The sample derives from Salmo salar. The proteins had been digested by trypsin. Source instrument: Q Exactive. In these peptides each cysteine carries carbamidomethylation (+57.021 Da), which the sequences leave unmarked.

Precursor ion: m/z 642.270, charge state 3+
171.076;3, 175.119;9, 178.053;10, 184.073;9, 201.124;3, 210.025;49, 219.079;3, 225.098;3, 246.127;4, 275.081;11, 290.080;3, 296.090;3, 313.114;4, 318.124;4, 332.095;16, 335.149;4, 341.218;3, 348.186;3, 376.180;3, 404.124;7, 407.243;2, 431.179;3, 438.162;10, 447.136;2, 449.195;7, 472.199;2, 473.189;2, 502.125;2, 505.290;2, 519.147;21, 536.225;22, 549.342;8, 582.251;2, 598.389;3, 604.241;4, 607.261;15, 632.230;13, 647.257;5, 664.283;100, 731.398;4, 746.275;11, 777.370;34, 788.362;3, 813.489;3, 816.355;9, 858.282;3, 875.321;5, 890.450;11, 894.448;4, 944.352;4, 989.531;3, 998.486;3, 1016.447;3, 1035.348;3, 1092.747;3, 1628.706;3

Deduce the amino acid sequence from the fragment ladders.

The precursor has m/z 642.270 and charge 3+, which gives a neutral mass of 1923.788 Da.

y series, read from the C-terminus, beginning at water plus a proton (19.018):
y1 175.119: +156.101 = R
y2 335.149: +160.030 = C(+57.02)
y3 449.195: +114.046 = N
y4 536.225: +87.030 = S
y5 607.261: +71.036 = A
y6 664.283: +57.022 = G
y7 777.370: +113.087 = L/I
y8 890.450: +113.080 = L/I
How far from the last y ion to MH+? 1034.35 = a gap (residues unknown)

b series from the N-terminal end, starting value H+ (1.007):
b2 275.081: +274.074 = a gap, perhaps C(+57.02) + N
b3 404.124: +129.043 = E
b4 519.147: +115.023 = D
b5 632.230: +113.083 = L/I
b6 746.275: +114.045 = N
b7 875.321: +129.046 = E
b8 1035.348: +160.027 = C(+57.02)

Sequence with mass gaps: <gap 274.074>EDLNECLLGASNCR. Each L may be isoleucine.

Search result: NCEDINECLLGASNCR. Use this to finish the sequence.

274.074 Da is NC(+57.02), whose residues add up to 274.074.
The peptide's calculated mass is 1923.787 Da.

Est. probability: 0.99
Identified fragments: 175.119 y1, 225.098 y3^2, 275.081 b2, 290.080 internal CE, 318.124 y2-NH3, 335.149 y2, 404.124 b3, 431.179 y3-H2O, 449.195 y3, 502.125 b4-NH3, 519.147 b4, 536.225 y4, 604.241 a5, 607.261 y5, 632.230 b5, 647.257 y6-NH3, 664.283 y6, 746.275 b6, 777.370 y7, 858.282 b7-NH3, 875.321 b7, 890.450 y8, 1035.348 b8